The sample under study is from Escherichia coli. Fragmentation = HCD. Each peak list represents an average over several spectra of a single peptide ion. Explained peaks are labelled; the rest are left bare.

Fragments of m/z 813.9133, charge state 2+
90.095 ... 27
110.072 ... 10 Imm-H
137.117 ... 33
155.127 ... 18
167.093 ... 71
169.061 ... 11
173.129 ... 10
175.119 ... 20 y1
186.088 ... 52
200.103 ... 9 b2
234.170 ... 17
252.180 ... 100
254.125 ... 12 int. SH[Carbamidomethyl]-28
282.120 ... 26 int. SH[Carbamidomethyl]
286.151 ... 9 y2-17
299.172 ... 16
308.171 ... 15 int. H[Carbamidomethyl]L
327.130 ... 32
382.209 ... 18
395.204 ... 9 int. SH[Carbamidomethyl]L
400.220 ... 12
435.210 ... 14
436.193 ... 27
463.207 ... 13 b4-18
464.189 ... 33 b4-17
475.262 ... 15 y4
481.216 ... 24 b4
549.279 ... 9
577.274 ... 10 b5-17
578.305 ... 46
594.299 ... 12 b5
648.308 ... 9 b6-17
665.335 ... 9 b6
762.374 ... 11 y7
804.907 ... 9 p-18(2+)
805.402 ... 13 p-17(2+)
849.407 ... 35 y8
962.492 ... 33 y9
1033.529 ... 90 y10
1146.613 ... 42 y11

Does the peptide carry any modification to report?
Yes, the peptide is modified: carbamidomethylation on H4.

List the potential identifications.
QASH[Carbamidomethyl]LALSASETAQR, probability 85% or [Carbamidomethyl]-QASHLALSASETAQR, probability 15%

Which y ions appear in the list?
y1, y4, y7, y8, y9, y10 and y11.